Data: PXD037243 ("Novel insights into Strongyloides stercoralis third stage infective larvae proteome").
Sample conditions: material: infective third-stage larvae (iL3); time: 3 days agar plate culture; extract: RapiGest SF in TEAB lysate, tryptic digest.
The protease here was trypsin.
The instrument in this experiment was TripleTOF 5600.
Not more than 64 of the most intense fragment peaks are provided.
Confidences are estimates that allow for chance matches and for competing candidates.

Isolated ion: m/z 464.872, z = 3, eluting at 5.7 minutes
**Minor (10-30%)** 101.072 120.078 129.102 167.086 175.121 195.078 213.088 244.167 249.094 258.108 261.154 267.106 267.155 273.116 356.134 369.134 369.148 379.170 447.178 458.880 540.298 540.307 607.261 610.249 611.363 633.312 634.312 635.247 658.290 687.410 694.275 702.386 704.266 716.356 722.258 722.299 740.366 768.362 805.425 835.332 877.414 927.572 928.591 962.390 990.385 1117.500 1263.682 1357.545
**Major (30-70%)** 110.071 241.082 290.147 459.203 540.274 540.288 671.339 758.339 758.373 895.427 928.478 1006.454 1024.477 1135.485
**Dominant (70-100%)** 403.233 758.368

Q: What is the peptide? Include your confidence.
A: {"(pyro)-QEQEHSMHIDR": "99%"}

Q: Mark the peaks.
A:
101.072 Imm-Q
110.071 Imm-H
175.121 y1
213.088 a2
241.082 b2
258.108 internal EQ
273.116 y2-NH3
290.147 y2
369.134 b3
403.233 y3
459.203 parent-NH3³⁺
540.288 y4
635.247 b5
671.339 y5
704.266 b6-H2O
740.366 y6-H2O
758.368 y6
877.414 y7-H2O
895.427 y7
962.390 a8
990.385 b8
1006.454 y8-H2O
1024.477 y8
1135.485 y9-NH3

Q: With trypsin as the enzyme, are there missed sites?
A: No, none.

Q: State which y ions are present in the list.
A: y1, y2, y3, y4, y5, y6, y7 and y8.

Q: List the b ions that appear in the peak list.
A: b2, b3, b5 and b8.